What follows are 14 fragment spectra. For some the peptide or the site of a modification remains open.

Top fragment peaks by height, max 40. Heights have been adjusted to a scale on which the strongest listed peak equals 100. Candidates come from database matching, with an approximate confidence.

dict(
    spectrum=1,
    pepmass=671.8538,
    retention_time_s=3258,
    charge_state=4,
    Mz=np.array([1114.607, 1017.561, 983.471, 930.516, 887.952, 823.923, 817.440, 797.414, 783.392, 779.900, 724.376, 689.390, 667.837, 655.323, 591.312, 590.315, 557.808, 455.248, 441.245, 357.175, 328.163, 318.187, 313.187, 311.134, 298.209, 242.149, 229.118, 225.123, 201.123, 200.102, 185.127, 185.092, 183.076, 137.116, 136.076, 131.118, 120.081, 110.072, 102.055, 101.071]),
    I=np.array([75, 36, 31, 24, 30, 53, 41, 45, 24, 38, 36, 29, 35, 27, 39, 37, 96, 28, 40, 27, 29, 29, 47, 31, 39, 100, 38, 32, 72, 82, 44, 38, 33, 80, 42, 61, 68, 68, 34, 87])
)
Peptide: LQAQLNELQAQLSQK[+8.0142]EQAAEHYK[+8.0142]
Match confidence: 99%
Runners-up: none found
From protein: Nuclear mitotic apparatus protein 1 (NUMA1, Q14980); Location: 1589-1611; Taxon: Homo sapiens; Residues whose order the peaks leave open: L1-Q2, L5-E7, A10-Q11, S13-K15, E16-A18, A19-E20, Y22-K23
Identified fragments:
| m/z | ion |
|---|---|
| 101.071 | Imm-Q |
| 102.055 | Imm-E |
| 110.072 | Imm-H |
| 136.076 | Imm-Y |
| 137.116 | y1-18 |
| 225.123 | b2-17 |
| 242.149 | b2 |
| 313.187 | b3 |
| 318.187 | y2 |
| 328.163 | y5^2 |
| 357.175 | int LNE |
| 441.245 | b4 |
| 455.248 | y3 |
| 655.323 | y5 |
| 667.837 | y11^2 |
| 724.376 | y12^2 |
| 779.900 | y13-17^2 |
| 797.414 | b7 |
| 823.923 | y14^2 |
| 887.952 | y15^2 |
| 983.471 | y8 |

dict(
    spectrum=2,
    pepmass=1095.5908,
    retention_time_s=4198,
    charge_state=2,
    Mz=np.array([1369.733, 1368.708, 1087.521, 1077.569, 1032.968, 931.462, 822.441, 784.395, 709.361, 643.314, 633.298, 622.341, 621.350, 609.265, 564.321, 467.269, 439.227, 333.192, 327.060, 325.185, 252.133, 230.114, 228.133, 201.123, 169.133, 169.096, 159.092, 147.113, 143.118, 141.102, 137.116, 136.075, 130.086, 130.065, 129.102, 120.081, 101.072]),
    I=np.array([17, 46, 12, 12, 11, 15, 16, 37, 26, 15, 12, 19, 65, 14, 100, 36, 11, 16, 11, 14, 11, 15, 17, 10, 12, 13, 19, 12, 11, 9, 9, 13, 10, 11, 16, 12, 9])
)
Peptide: K[+8.0142]SLEGADLPNLLFYGPPGTGK[+8.0142]
Match confidence: 90%
Runners-up: none found
From protein: Replication factor C subunit 4 (RFC4, P35249); Location: 64-84; Taxon: Homo sapiens; Residues whose order the peaks leave open: K1-D7, P9-L12, P17-K21
Identified fragments:
| m/z | ion |
|---|---|
| 120.081 | Imm-F |
| 136.075 | Imm-Y |
| 137.116 | y1-18 |
| 201.123 | int SL |
| 228.133 | int NL |
| 252.133 | int GPP |
| 325.185 | int LPN |
| 467.269 | y5 |
| 564.321 | y6 |
| 621.350 | y7 |
| 709.361 | b7 |
| 784.395 | y8 |
| 822.441 | b8 |
| 931.462 | y9 |

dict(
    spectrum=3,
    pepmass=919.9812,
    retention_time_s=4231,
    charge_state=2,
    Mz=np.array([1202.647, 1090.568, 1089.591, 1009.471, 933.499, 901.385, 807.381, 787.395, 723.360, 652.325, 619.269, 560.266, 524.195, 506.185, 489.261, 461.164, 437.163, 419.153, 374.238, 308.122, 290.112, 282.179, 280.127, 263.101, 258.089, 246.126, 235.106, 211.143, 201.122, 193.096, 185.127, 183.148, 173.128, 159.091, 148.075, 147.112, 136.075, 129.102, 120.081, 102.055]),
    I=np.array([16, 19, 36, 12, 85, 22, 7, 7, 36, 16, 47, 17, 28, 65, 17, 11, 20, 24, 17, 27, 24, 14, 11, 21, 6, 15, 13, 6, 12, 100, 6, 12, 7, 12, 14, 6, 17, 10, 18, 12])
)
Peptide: [+57.0215]-YSESLLGVPIAYDNIK
Match confidence: 75%
Runners-up: none found
Identified fragments:
| m/z | ion |
|---|---|
| 102.055 | Imm-E |
| 129.102 | y1-18 |
| 136.075 | Imm-Y |
| 147.112 | y1 |
| 173.128 | int SL-28 |
| 183.148 | int PI-28 |
| 185.127 | int IA |
| 193.096 | a1 |
| 201.122 | int SL |
| 211.143 | int PI |
| 235.106 | int AY |
| 280.127 | a2 |
| 282.179 | int PIA |
| 290.112 | b2-18 |
| 308.122 | b2 |
| 374.238 | y3 |
| 419.153 | b3-18 |
| 437.163 | b3 |
| 489.261 | y4 |
| 506.185 | b4-18 |
| 524.195 | b4 |
| 560.266 | int PIAYD |
| 619.269 | b5-18 |
| 652.325 | y5 |
| 723.360 | y6 |
| 807.381 | b7 |
| 933.499 | y8 |
| 1089.591 | y10 |

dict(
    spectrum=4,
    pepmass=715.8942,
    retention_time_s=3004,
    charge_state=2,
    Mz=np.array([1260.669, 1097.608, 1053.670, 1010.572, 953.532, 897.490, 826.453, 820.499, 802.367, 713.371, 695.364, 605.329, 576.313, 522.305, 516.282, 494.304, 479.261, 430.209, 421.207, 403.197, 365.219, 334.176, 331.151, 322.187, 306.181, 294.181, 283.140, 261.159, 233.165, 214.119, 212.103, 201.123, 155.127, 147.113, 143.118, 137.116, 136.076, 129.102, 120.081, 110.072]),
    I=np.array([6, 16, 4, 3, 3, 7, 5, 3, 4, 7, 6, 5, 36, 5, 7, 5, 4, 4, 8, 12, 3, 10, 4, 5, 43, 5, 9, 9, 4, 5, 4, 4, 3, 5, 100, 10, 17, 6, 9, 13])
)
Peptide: [+57.0215]-LYSLALHPNAFK
Match confidence: 90%
Runners-up: none found
From protein: DNA-dependent protein kinase catalytic subunit (PRKDC, P78527); Location: 1063-1074; Taxon: Homo sapiens; Residues whose order the peaks leave open: none
Identified fragments:
| m/z | ion |
|---|---|
| 110.072 | Imm-H |
| 120.081 | Imm-F |
| 129.102 | y1-18 |
| 136.076 | Imm-Y |
| 143.118 | a1 |
| 147.113 | y1 |
| 201.123 | int SL |
| 212.103 | int PN |
| 283.140 | int PNA |
| 294.181 | y2 |
| 306.181 | a2 |
| 322.187 | int ALH |
| 334.176 | b2 |
| 365.219 | y3 |
| 403.197 | b3-18 |
| 421.207 | b3 |
| 430.209 | int PNAF |
| 479.261 | y4 |
| 516.282 | b4-18 |
| 576.313 | y5 |
| 605.329 | b5 |
| 713.371 | y6 |
| 826.453 | y7 |
| 897.490 | y8 |
| 1010.572 | y9 |
| 1097.608 | y10 |
| 1260.669 | y11 |

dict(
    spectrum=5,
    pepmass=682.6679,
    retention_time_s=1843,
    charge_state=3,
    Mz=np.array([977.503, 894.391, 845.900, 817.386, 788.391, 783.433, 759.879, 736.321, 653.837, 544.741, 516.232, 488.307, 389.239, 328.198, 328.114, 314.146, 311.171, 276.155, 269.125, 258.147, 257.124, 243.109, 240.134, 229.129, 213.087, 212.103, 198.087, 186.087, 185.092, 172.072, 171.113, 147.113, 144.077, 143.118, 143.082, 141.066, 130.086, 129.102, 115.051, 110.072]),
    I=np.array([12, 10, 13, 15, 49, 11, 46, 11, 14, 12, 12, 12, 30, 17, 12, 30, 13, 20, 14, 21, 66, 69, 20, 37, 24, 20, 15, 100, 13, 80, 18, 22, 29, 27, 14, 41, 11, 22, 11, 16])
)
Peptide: no confident match

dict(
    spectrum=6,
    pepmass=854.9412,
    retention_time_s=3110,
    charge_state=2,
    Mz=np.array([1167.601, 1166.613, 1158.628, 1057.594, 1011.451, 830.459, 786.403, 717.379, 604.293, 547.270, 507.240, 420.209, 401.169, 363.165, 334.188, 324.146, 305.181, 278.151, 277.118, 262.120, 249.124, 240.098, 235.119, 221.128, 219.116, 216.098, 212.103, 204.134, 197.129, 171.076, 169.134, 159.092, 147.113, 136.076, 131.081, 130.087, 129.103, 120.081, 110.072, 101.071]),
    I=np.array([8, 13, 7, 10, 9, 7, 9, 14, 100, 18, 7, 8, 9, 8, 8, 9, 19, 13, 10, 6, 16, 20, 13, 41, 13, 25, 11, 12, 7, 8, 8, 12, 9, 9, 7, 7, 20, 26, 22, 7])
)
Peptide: TFNTSTGGLLLPSD[+57.0215]TK
Match confidence: 25%
Runners-up: none found
Identified fragments:
| m/z | ion |
|---|---|
| 120.081 | Imm-F |
| 129.103 | y1-18 |
| 130.087 | y1-17 |
| 147.113 | y1 |
| 216.098 | int NT |
| 221.128 | a2 |
| 249.124 | b2 |
| 262.120 | int FN |
| 363.165 | b3 |
| 420.209 | y3 |
| 507.240 | y4 |
| 604.293 | y5 |
| 717.379 | y6 |
| 830.459 | y7 |
| 1057.594 | y10 |
| 1158.628 | y11 |

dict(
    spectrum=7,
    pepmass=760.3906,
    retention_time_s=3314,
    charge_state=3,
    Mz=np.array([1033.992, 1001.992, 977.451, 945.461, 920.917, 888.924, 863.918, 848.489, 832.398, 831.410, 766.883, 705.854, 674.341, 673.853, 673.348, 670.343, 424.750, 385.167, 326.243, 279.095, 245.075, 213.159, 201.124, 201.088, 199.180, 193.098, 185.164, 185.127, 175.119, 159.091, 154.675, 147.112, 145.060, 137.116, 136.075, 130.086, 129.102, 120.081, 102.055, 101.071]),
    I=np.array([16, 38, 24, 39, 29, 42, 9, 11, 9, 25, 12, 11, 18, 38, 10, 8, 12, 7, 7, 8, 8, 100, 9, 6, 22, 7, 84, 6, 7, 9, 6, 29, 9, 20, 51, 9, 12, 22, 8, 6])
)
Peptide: LVILDEADAM[+15.9949]TQDAQNALR[+10.0083]R[+10.0083]
Match confidence: 90%
Runners-up: none found
From protein: Replication factor C subunit 5 (RFC5, P40937); Location: 121-140; Taxon: Homo sapiens; Residues whose order the peaks leave open: L1-V2, D5-D8, M10-D13, A14-R19
Identified fragments:
| m/z | ion |
|---|---|
| 101.071 | Imm-Q |
| 102.055 | Imm-E |
| 185.127 | y1 |
| 185.164 | a2 |
| 213.159 | b2 |
| 326.243 | b3 |
| 424.750 | y7^2 |
| 670.343 | y11^2 |
| 673.853 | y12-64^2 |
| 705.854 | y12^2 |
| 848.489 | y7 |
| 888.924 | y16-64^2 |
| 920.917 | y16^2 |
| 945.461 | y17-64^2 |
| 977.451 | y17^2 |
| 1033.992 | y18^2 |

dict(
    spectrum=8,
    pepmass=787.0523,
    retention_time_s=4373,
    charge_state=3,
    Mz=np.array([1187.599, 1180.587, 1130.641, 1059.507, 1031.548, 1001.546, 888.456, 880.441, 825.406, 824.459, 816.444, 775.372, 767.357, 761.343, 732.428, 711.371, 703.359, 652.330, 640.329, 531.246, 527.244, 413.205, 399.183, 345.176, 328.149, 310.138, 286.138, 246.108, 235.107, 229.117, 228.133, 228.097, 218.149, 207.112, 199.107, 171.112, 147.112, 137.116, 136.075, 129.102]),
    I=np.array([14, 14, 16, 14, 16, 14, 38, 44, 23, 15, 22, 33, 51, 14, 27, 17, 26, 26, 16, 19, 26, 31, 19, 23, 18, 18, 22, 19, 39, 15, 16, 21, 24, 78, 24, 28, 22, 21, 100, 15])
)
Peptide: YAPTEAQLNAVDALIDSM[+15.9949]SLAK plus a sodium ion in place of a proton (+21.982 Da), site not determined
Match confidence: 40%
Runners-up: none found
Identified fragments:
| m/z | ion |
|---|---|
| 129.102 | y1-18 |
| 136.075 | Imm-Y |
| 147.112 | y1 |
| 207.112 | a2 |
| 218.149 | y2 |
| 235.107 | b2 |
| 310.138 | int PTE-18 |
| 328.149 | int PTE |
| 399.183 | int APTE |
| 527.244 | int PTEAQ |
| 640.329 | int PTEAQL |
| 652.330 | y6 |
| 703.359 | y7-64 |
| 761.343 | b7 |
| 767.357 | y7 |
| 816.444 | y8-64 |
| 880.441 | y8 |
| 1059.507 | b10 |

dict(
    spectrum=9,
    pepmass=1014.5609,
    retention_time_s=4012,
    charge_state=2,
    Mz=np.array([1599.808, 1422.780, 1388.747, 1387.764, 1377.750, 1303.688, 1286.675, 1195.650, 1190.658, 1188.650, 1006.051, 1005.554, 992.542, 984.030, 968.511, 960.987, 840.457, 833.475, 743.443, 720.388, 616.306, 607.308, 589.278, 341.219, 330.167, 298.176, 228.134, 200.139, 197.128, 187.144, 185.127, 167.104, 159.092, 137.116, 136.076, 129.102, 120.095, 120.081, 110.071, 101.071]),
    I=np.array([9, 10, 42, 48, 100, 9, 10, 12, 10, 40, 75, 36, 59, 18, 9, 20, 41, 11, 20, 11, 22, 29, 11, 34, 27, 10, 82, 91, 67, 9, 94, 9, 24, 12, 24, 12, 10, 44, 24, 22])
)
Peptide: NILAFR[+10.0083]DQNILLGTTYR[+10.0083]
Match confidence: 99%
Runners-up: none found
From protein: DNA-dependent protein kinase catalytic subunit (PRKDC, P78527); Location: 3319-3335; Taxon: Homo sapiens; Residues whose order the peaks leave open: N1-I2, A4-R6, N9-I10, G13-Y16
Identified fragments:
| m/z | ion |
|---|---|
| 101.071 | Imm-Q |
| 120.081 | Imm-F |
| 136.076 | Imm-Y |
| 185.127 | y1 |
| 200.139 | a2 |
| 228.134 | b2 |
| 341.219 | b3 |
| 607.308 | y5 |
| 720.388 | y6 |
| 833.475 | y7 |
| 840.457 | b7 |
| 968.511 | b8 |
| 1005.554 | precursor-18^2 |
| 1006.051 | precursor-17^2 |
| 1188.650 | y10 |
| 1195.650 | b10 |
| 1286.675 | y11-17 |
| 1303.688 | y11 |

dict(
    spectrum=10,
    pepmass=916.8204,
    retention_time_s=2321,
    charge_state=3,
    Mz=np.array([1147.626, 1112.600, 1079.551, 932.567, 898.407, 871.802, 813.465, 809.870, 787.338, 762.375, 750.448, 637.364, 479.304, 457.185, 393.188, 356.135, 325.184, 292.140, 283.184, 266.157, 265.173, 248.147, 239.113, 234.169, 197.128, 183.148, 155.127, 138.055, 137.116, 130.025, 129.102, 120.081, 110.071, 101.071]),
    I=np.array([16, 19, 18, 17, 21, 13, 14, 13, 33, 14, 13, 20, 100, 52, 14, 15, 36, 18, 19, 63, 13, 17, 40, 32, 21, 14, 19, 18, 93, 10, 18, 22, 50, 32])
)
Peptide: AM[+15.9949]HTPK[+8.0142]PAVGEEK[+8.0142]DINTFLGTPVQK[+8.0142]
Match confidence: 85%
Runners-up: none found
From protein: Proliferation marker protein Ki-67 (MKI67, P46013); Location: 1781-1805; Taxon: Homo sapiens; Residues whose order the peaks leave open: A1-H3, P5-D14, N16-F18, G20-T21, P22-V23
Identified fragments:
| m/z | ion |
|---|---|
| 101.071 | Imm-Q |
| 110.071 | Imm-H |
| 120.081 | Imm-F |
| 137.116 | y1-18 |
| 155.127 | y1 |
| 197.128 | int PV |
| 234.169 | int PK[+8.0142] |
| 239.113 | int HT |
| 265.173 | y2-18 |
| 266.157 | y2-17 |
| 283.184 | y2 |
| 292.140 | b3-64 |
| 325.184 | int PVQ |
| 356.135 | b3 |
| 393.188 | b4-64 |
| 457.185 | b4 |
| 479.304 | y4 |
| 637.364 | y6 |
| 750.448 | y7 |
| 762.375 | b14^2 |
| 1112.600 | y10 |

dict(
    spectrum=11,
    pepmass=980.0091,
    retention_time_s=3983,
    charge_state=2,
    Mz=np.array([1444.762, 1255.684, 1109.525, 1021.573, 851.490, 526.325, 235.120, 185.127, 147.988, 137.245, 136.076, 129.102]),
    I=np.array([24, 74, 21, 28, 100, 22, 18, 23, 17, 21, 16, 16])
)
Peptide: GTEDITSPHGIPLDLLDR[+10.0083]
Match confidence: 90%
Runners-up: none found
From protein: RuvB-like 1 (RUVBL1, Q9Y265); Location: 340-357; Taxon: Homo sapiens; Residues whose order the peaks leave open: G1-S7, P8-H9, G10-I11, P12-D14, L15-D17
Identified fragments:
| m/z | ion |
|---|---|
| 185.127 | y1 |
| 235.120 | int PH |
| 526.325 | y4 |
| 851.490 | y7 |
| 1021.573 | y9 |
| 1255.684 | y11 |

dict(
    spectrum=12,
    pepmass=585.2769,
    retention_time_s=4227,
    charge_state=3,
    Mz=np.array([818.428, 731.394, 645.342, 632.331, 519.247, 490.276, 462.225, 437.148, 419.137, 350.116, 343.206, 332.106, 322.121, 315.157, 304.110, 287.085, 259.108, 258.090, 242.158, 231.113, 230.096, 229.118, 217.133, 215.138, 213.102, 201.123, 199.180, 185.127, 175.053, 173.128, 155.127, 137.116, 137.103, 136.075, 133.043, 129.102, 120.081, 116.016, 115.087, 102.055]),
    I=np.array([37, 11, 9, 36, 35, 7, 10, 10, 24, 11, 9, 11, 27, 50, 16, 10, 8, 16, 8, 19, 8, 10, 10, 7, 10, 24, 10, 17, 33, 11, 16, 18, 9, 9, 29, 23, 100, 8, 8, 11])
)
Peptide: LAFPC[+57.0215]PFC[+57.0215]EAAFTSK[+8.0142]
Match confidence: 80%
Runners-up: none found
Identified fragments:
| m/z | ion |
|---|---|
| 102.055 | Imm-E |
| 120.081 | Imm-F |
| 133.043 | Imm-C(cam) |
| 137.116 | y1-18 |
| 155.127 | y1 |
| 185.127 | b2 |
| 242.158 | y2 |
| 343.206 | y3 |
| 419.137 | int FC[+57.0215]E-18 |
| 437.148 | int FC[+57.0215]E |
| 490.276 | y4 |

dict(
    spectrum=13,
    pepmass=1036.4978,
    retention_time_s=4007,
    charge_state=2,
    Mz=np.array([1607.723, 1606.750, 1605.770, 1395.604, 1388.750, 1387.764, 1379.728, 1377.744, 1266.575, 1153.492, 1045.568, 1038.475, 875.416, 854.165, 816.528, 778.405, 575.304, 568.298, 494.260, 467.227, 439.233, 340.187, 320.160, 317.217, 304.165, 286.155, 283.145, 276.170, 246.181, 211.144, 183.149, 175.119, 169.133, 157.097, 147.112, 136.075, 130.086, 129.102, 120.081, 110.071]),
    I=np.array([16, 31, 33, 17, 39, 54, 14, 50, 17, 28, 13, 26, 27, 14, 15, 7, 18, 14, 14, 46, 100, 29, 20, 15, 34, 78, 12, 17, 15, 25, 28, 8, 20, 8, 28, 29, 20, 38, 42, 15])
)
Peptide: [+27.9949]-KFYPLEIDYGQDEEAVK
Match confidence: 60%
Runners-up: K[+27.9949]FYPLEIDYGQDEEAVK (prob. 30%)
Localization is not certain.
From protein: Poly [ADP-ribose] polymerase 1 (PARP1, P09874); Location: 637-653; Taxon: Homo sapiens
Identified fragments (first sequence):
| m/z | ion |
|---|---|
| 120.081 | Imm-F |
| 129.102 | a1 |
| 130.086 | y1-17 |
| 136.075 | Imm-Y |
| 147.112 | y1 |
| 157.097 | b1 |
| 183.149 | int PL-28 |
| 211.144 | int PL |
| 246.181 | y2 |
| 276.170 | a2 |
| 286.155 | b2-18 |
| 304.165 | b2 |
| 317.217 | y3 |
| 340.187 | int PLE |
| 439.233 | a3 |
| 467.227 | b3 |
| 568.298 | int PLEID |
| 575.304 | y5 |
| 875.416 | y8 |
| 1038.475 | y9 |
| 1153.492 | y10 |
| 1266.575 | y11 |
| 1395.604 | y12 |
| 1605.770 | y14 |

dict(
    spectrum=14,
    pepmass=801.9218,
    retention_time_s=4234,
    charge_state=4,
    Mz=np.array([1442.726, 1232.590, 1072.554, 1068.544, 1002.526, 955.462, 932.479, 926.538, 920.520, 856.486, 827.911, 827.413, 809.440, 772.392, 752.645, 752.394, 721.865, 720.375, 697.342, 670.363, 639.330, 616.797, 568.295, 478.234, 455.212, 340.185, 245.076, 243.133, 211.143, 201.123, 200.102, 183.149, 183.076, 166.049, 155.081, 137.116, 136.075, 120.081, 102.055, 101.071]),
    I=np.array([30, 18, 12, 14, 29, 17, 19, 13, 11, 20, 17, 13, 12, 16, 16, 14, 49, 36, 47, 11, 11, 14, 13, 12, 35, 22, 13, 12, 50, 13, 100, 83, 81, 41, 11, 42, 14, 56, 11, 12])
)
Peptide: AQPLEDLAGLK[+8.0142]ELFQTPIC[+57.0215]TDK[+8.0142]PTTHEK[+8.0142]
Match confidence: 90%
Runners-up: none found
From protein: Proliferation marker protein Ki-67 (MKI67, P46013); Location: 2188-2215; Taxon: Homo sapiens; Residues whose order the peaks leave open: A1-Q2, P3-L4, E5-Q15, P17-I18, T20-D21, P23-K28
Identified fragments:
| m/z | ion |
|---|---|
| 101.071 | Imm-Q |
| 102.055 | Imm-E |
| 120.081 | Imm-F |
| 137.116 | y1-18 |
| 183.076 | b2-17 |
| 183.149 | int PL-28 |
| 200.102 | b2 |
| 211.143 | int PL |
| 243.133 | int LE |
| 245.076 | int ED |
| 340.185 | int PLE |
| 455.212 | int PLED |
| 568.295 | int PLEDL |
| 616.797 | y10^2 |
| 639.330 | int PLEDLA |
| 720.375 | y6 |
| 721.865 | y12^2 |
| 772.392 | y13^2 |
| 827.413 | y14-18^2 |
| 827.911 | y14-17^2 |
| 856.486 | y7 |
| 932.479 | y24^3 |
| 1002.526 | y26^3 |
| 1072.554 | y9 |
| 1232.590 | y10 |
| 1442.726 | y12 |

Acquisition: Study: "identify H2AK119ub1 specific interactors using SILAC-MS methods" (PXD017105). Sampled organism(s): Homo sapiens. SILAC-labelled 293T nuclear extract; pull-down with biotinylated H2A or H2AK119ub1 mononucleosomes on streptavidin beads; light and heavy eluates combined, in-gel digested; nano-LC-MS/MS on Easy nLC 1000 with Q Exactive. Experimental condition: strain: HEK293T; material: nuclear extract pull-down; extract: mononucleosome pull-down, in-gel digest; bait: H2AK119ub1 mononucleosome and unmodified H2A mononucleosome mixed. The enzyme used for digestion was trypsin. These are HCD spectra acquired on Q Exactive.